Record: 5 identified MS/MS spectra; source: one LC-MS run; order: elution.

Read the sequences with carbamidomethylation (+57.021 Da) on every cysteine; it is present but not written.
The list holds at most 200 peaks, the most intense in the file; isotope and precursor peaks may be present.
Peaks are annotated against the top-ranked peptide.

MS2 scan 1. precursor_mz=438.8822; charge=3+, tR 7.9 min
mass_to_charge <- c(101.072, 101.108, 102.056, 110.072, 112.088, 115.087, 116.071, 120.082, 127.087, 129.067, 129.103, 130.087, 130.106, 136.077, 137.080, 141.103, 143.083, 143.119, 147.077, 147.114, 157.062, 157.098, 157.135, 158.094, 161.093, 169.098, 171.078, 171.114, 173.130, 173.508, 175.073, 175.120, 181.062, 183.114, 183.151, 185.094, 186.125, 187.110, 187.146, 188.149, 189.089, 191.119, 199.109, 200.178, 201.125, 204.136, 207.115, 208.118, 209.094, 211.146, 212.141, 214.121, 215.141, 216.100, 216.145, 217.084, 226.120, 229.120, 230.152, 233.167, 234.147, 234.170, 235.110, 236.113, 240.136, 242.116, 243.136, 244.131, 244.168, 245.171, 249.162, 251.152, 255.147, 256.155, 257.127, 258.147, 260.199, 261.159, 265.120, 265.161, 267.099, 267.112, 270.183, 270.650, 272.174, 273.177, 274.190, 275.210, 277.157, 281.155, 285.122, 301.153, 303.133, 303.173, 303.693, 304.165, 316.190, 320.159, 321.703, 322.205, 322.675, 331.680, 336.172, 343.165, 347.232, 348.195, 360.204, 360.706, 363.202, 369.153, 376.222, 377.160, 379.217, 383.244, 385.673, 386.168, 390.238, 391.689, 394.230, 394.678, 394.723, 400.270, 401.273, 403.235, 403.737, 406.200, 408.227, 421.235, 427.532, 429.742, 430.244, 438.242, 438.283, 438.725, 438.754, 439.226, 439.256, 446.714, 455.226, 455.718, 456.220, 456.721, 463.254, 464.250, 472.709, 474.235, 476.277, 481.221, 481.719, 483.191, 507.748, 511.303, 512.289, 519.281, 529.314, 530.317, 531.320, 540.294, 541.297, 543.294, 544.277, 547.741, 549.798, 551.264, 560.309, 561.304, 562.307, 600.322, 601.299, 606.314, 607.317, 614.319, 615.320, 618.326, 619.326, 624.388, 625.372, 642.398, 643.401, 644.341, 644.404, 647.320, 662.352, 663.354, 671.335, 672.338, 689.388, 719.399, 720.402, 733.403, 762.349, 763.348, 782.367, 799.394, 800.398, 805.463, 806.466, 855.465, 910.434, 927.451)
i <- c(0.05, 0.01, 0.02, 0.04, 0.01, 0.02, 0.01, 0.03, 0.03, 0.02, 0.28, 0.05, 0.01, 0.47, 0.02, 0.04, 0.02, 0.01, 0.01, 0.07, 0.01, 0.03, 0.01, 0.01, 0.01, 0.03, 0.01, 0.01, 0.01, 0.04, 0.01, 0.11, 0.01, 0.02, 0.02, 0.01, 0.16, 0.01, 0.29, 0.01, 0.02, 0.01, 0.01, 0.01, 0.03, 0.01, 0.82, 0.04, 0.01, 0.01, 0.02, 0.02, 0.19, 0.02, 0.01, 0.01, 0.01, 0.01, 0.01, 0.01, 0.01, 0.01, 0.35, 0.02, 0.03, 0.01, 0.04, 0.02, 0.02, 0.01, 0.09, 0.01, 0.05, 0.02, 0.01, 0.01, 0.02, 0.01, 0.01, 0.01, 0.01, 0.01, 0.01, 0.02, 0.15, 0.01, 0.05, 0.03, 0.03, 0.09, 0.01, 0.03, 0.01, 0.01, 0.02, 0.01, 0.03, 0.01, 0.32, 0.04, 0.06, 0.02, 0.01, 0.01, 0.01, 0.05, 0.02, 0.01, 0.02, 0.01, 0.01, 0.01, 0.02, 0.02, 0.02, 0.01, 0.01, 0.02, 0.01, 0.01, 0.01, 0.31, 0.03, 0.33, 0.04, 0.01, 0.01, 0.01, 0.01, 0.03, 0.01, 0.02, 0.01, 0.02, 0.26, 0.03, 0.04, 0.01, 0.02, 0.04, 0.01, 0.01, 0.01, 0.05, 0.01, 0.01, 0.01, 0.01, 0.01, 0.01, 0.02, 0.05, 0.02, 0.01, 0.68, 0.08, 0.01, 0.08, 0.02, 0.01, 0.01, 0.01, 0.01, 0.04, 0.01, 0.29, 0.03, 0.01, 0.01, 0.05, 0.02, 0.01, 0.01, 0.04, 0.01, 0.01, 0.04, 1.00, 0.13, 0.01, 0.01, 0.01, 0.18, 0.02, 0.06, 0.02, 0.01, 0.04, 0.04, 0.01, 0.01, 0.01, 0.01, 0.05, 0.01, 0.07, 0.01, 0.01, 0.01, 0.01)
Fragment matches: 175.120 -> y1, 274.190 -> y2, 403.235 -> y3, 540.294 -> y4, 270.650 -> y4 2+, 671.335 -> y5, 336.172 -> y5 2+, 799.394 -> y6, 927.451 -> y7, 507.748 -> y8 2+, 551.264 -> y9 2+, 214.121 -> b2, 301.153 -> b3, 158.094 -> y1-NH3, 782.367 -> y6-NH3, 391.689 -> y6-NH3 2+, 910.434 -> y7-NH3, 455.226 -> y7-H2O 2+, 455.718 -> y7-NH3 2+, 186.125 -> a2, 101.072 -> immonium Q, 102.056 -> immonium E, 110.072 -> immonium H, 112.088 -> immonium R-NH3, 456.220 -> y7-NH3 2+ 13C, 456.721 -> y7-NH3 2+ 13C2, 541.297 -> y4 13C, 672.338 -> y5 13C, 800.398 -> y6 13C
ID: NVSSQQMHEVR
Confidence in the match: high, 90%

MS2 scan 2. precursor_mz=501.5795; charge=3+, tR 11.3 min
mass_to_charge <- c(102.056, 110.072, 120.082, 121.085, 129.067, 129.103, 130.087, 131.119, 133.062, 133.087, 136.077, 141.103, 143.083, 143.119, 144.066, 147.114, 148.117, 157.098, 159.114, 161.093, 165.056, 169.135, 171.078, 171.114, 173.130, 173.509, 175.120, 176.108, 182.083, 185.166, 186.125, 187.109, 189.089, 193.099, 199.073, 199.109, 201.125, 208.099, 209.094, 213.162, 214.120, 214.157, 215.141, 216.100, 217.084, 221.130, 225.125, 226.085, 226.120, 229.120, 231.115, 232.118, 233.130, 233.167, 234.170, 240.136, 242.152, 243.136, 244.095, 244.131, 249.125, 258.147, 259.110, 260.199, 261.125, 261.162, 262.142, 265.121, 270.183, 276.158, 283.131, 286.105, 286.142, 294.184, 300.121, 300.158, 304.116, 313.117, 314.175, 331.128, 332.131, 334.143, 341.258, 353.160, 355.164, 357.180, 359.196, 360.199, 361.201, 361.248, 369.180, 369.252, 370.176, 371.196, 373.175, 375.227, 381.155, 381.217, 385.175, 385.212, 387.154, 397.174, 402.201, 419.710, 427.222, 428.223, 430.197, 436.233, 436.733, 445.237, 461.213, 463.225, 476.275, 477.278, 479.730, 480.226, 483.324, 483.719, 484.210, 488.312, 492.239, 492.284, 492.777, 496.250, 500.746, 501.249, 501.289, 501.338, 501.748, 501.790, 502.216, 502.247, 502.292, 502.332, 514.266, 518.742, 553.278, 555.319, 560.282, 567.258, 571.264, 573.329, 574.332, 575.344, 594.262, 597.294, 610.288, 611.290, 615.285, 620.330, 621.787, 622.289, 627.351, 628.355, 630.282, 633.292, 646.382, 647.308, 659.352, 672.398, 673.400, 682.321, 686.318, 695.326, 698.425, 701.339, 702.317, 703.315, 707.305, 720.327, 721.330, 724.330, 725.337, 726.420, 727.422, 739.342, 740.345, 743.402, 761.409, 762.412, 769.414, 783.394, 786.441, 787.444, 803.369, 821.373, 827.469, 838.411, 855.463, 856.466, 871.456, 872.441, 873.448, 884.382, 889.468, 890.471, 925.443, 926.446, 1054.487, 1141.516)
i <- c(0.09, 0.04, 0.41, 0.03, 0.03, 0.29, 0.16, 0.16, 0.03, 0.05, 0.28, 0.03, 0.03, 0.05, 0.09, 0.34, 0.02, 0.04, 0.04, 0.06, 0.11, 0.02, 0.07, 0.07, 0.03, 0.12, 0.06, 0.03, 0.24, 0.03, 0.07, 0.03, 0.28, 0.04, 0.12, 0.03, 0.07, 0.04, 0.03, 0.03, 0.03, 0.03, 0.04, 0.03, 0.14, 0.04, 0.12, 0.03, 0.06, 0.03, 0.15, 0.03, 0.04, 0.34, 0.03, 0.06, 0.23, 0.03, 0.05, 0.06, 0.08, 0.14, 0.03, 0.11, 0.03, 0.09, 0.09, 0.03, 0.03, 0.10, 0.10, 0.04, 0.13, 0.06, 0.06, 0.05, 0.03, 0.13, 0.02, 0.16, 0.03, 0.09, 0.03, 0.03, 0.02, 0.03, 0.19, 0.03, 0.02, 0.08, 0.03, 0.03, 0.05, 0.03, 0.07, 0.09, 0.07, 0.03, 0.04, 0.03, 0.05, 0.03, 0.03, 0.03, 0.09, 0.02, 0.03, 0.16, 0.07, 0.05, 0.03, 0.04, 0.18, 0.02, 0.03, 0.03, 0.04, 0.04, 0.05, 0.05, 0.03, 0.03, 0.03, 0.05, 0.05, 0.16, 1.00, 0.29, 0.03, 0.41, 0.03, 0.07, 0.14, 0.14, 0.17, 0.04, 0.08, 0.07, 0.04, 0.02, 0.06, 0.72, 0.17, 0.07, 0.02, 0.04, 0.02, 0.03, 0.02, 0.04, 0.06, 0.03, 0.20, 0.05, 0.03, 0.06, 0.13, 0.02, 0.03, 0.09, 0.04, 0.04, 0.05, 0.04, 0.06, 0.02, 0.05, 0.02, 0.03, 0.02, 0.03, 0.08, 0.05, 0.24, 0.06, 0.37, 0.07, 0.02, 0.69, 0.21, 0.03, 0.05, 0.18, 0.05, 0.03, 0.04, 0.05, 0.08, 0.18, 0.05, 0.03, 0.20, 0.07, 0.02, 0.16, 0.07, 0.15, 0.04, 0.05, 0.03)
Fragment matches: 147.114 -> y1, 262.142 -> y2, 359.196 -> y3, 496.250 -> y4, 553.278 -> y5, 682.321 -> y6, 739.342 -> y7, 370.176 -> y7 2+, 838.411 -> y8, 419.710 -> y8 2+, 925.443 -> y9, 463.225 -> y9 2+, 1054.487 -> y10, 1141.516 -> y11, 571.264 -> y11 2+, 621.787 -> y12 2+, 695.326 -> y13 2+, 261.162 -> b2, 129.103 -> y1-H2O, 130.087 -> y1-NH3, 244.131 -> y2-H2O, 721.330 -> y7-H2O, 518.742 -> y10-H2O 2+, 686.318 -> y13-H2O 2+, 647.308 -> b6-H2O, 233.167 -> a2, 226.085 -> GEG-H2O internal, 244.095 -> GEG internal, 286.105 -> SES-H2O internal, 286.142 -> VGE internal, 304.116 -> SES internal, 373.175 -> ESVG internal, 381.155 -> GEGH internal, 102.056 -> immonium E, 110.072 -> immonium H, 120.082 -> immonium F, 121.085 -> immonium F 13C, 148.117 -> y1 13C, 234.170 -> a2 13C, 360.199 -> y3 13C, 622.289 -> y12 2+ 13C, 740.345 -> y7 13C, 926.446 -> y9 13C
ID: LFTSESVGEGHPDK
Confidence in the match: very high, 99%

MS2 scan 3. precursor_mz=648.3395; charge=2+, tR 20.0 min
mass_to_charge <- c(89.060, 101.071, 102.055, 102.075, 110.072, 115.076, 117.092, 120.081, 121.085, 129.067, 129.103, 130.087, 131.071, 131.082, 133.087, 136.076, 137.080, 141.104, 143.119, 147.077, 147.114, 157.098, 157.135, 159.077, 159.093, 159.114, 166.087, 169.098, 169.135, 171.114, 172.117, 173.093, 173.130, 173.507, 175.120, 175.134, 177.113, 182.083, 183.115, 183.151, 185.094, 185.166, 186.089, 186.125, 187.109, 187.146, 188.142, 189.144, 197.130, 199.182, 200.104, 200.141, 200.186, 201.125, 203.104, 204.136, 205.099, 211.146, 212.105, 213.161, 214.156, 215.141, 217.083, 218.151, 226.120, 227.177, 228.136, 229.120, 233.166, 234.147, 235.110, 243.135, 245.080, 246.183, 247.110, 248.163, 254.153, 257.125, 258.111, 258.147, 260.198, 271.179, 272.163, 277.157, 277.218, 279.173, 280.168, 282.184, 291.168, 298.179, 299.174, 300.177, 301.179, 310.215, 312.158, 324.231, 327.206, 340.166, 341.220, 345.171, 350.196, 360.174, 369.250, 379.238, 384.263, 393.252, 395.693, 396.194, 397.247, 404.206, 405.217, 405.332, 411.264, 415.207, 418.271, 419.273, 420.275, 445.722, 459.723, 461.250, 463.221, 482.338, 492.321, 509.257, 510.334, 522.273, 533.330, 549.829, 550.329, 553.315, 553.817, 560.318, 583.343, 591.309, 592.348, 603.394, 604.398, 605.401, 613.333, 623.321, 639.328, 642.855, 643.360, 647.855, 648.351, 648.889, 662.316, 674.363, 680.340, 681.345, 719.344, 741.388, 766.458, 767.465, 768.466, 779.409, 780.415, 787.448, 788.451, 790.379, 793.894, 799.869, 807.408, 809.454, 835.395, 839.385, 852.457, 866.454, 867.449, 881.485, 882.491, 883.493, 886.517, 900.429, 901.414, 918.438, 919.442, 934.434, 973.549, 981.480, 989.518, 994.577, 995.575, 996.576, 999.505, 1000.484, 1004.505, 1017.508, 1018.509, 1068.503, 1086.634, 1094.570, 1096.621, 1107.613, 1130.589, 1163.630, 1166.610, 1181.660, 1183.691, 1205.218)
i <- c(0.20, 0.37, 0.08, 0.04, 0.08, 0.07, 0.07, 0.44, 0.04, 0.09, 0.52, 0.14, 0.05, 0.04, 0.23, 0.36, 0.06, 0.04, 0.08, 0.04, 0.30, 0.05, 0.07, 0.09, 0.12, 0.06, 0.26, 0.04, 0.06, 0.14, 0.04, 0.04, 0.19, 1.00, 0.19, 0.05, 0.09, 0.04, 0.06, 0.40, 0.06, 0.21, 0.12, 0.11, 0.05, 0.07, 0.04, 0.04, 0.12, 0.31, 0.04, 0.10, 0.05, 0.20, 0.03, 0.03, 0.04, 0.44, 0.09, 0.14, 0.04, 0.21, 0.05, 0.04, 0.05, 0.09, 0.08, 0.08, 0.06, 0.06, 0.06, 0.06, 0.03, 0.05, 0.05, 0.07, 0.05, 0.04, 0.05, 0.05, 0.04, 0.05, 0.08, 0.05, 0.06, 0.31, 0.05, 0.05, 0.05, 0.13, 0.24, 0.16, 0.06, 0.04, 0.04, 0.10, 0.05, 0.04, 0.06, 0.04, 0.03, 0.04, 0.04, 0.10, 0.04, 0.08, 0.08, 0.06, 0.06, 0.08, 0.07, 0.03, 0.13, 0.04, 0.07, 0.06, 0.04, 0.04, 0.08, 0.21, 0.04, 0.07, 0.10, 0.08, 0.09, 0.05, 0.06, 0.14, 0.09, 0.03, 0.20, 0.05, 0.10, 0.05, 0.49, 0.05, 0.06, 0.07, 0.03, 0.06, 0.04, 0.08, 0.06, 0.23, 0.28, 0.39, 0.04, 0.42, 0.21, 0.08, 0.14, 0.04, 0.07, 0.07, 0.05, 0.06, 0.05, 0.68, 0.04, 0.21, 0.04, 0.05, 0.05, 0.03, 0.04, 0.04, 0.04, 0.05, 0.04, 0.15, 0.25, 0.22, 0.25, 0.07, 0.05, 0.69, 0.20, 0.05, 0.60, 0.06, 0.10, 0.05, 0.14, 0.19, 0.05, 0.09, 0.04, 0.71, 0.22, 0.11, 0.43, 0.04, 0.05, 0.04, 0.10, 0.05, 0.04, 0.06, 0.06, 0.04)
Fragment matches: 166.087 -> y1, 279.173 -> y2, 405.217 -> b3, 662.316 -> b5, 719.344 -> b6, 360.174 -> b6 2+, 790.379 -> b7, 395.693 -> b7 2+, 918.438 -> b8, 459.723 -> b8 2+, 1017.508 -> b9, 509.257 -> b9 2+, 1130.589 -> b10, 900.429 -> b8-H2O, 901.414 -> b8-NH3, 999.505 -> b9-H2O, 1000.484 -> b9-NH3, 989.518 -> a9, 639.328 -> parent-H2O 2+, 101.071 -> immonium Q, 102.055 -> immonium E, 120.081 -> immonium F, 102.075 -> immonium Q 13C, 121.085 -> immonium F 13C, 396.194 -> b7 2+ 13C, 919.442 -> b8 13C, 1018.509 -> b9 13C
ID: KFEEQGAQVLF
Confidence in the match: very high, 99%

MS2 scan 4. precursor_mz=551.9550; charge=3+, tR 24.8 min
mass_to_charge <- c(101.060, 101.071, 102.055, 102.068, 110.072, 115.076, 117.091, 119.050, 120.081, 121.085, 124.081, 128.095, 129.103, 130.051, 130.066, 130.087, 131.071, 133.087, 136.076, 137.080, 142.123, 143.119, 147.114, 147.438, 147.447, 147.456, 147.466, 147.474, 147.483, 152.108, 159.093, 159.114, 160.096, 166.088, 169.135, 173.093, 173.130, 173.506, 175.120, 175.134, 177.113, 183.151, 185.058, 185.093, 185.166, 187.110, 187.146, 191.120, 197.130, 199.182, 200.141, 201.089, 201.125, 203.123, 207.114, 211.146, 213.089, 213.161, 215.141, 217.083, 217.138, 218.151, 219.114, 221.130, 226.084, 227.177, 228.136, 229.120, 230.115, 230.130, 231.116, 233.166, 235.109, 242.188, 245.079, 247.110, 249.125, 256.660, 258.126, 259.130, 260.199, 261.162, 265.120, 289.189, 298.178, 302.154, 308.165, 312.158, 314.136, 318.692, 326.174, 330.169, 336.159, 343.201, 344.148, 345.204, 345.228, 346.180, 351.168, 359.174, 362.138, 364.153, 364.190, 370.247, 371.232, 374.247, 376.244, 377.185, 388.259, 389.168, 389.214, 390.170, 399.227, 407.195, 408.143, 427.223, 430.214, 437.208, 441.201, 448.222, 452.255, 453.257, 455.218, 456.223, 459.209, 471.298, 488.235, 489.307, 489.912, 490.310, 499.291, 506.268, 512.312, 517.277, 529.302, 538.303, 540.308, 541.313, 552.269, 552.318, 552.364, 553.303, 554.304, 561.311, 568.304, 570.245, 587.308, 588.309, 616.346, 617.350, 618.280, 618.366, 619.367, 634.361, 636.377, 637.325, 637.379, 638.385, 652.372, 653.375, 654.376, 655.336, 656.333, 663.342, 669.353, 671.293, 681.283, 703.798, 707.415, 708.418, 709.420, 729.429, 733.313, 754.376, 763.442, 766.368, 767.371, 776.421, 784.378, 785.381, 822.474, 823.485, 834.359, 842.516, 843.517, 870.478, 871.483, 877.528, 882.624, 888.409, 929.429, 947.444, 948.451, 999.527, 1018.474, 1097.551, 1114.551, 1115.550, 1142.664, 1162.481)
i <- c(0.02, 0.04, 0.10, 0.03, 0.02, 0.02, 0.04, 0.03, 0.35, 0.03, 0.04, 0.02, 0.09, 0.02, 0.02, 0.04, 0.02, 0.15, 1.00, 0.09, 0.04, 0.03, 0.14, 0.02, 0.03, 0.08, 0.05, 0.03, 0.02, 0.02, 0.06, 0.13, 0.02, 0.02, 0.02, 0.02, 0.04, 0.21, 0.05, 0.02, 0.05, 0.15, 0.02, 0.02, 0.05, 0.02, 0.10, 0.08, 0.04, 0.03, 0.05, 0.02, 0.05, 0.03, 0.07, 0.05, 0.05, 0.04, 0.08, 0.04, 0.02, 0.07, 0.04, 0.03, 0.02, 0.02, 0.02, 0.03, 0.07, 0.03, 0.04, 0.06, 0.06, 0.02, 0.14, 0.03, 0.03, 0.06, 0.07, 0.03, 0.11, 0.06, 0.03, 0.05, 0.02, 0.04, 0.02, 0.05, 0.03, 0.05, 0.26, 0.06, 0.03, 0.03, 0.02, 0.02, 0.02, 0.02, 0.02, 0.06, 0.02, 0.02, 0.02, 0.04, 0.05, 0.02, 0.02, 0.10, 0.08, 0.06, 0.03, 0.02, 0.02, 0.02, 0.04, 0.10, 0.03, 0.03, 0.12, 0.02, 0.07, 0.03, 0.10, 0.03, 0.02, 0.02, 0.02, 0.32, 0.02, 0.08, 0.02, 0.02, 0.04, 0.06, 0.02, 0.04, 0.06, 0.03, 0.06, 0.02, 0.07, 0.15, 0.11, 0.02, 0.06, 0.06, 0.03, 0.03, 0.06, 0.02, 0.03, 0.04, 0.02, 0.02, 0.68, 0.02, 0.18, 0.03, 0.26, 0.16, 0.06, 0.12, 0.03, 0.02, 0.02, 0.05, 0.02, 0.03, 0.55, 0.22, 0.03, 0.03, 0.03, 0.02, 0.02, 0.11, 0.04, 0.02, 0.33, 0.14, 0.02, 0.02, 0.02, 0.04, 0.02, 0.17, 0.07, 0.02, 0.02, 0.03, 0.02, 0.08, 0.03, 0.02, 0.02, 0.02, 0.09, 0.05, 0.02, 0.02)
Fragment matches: 147.114 -> y1, 260.199 -> y2, 388.259 -> y3, 489.307 -> y4, 636.377 -> y5, 318.692 -> y5 2+, 707.415 -> y6, 870.478 -> y7, 999.527 -> y8, 1114.551 -> y9, 215.141 -> b2, 330.169 -> b3, 427.223 -> b4, 540.308 -> b5, 655.336 -> b6, 784.378 -> b7, 947.444 -> b8, 1018.474 -> b9, 129.103 -> y1-H2O, 130.087 -> y1-NH3, 242.188 -> y2-H2O, 370.247 -> y3-H2O, 371.232 -> y3-NH3, 471.298 -> y4-H2O, 618.366 -> y5-H2O, 345.204 -> y6-H2O 2+, 197.130 -> b2-H2O, 312.158 -> b3-H2O, 637.325 -> b6-H2O, 766.368 -> b7-H2O, 929.429 -> b8-H2O, 187.146 -> a2, 399.227 -> a4, 512.312 -> a5, 183.151 -> PI-CO internal, 185.093 -> DP-CO internal, 191.120 -> AF-CO internal, 201.125 -> ID-CO internal, 207.114 -> YA-CO internal, 211.146 -> PI internal, 213.089 -> DP internal, 217.083 -> TD internal, 219.114 -> AF internal, 221.130 -> FT-CO internal, 229.120 -> ID internal, 230.115 -> TQ internal, 231.116 -> FT-H2O internal, 235.109 -> YA internal, 245.079 -> DE internal, 249.125 -> FT internal, 314.136 -> TDP internal, 326.174 -> DPI internal, 343.201 -> TQL internal, 359.174 -> FTQ-H2O internal, 364.153 -> EYA internal, 377.185 -> FTQ internal, 408.143 -> DEY internal, 441.201 -> DPID internal, 448.222 -> AFTQ internal, 455.218 -> PIDE internal, 618.280 -> PIDEY internal, 101.071 -> immonium Q, 102.055 -> immonium E, 120.081 -> immonium F, 136.076 -> immonium Y, 121.085 -> immonium F 13C, 137.080 -> immonium Y 13C, 456.223 -> PIDE internal 13C, 490.310 -> y4 13C, 541.313 -> b5 13C, 619.367 -> y5-H2O 13C, 637.379 -> y5 13C, 638.385 -> y5 13C2, 708.418 -> y6 13C, 709.420 -> y6 13C2, 767.371 -> b7-H2O 13C, 785.381 -> b7 13C, 871.483 -> y7 13C, 948.451 -> b8 13C, 1115.550 -> y9 13C
ID: LTDPIDEYAFTQLK
Confidence in the match: very high, 99%

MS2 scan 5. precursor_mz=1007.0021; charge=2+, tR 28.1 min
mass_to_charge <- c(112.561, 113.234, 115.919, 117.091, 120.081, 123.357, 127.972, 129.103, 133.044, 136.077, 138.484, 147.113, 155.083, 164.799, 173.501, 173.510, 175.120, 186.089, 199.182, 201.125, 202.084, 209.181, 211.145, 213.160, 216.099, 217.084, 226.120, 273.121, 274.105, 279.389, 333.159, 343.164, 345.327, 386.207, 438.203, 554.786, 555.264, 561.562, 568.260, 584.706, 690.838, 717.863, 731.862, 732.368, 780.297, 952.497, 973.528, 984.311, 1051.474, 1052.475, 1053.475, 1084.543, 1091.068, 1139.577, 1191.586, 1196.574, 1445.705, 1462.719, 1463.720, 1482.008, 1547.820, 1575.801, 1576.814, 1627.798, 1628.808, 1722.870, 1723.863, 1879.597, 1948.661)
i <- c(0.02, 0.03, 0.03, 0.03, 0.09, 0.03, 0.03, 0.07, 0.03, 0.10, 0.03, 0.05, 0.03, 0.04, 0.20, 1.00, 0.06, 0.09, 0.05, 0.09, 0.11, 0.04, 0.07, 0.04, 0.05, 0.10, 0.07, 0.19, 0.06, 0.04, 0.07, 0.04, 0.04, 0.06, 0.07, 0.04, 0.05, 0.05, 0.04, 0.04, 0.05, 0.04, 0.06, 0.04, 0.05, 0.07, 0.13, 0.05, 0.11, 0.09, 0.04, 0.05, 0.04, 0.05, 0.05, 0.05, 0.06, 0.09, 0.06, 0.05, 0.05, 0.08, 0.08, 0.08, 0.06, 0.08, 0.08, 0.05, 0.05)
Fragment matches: 438.203 -> y4, 1196.574 -> y10, 1627.798 -> y14, 202.084 -> b2, 273.121 -> b3, 386.207 -> b4, 973.528 -> b9, 1462.719 -> b13, 731.862 -> b13 2+, 1575.801 -> b14, 1722.870 -> b15, 216.099 -> y2-H2O, 217.084 -> y2-NH3, 274.105 -> y3-NH3, 333.159 -> FGQ internal, 120.081 -> immonium F, 136.077 -> immonium Y, 732.368 -> b13 2+ 13C, 1463.720 -> b13 13C, 1576.814 -> b14 13C, 1628.808 -> y14 13C, 1723.863 -> b15 13C
ID: NSAIGNLFRPDNYIFGQS
Confidence in the match: high, 90%

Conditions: Origin (species): Saccharomyces cerevisiae. Sample conditions: method: nano C18 LC, Orbitrap Fusion DDA, label-free. Proteins were digested with trypsin. The spectra were recorded with HCD fragmentation.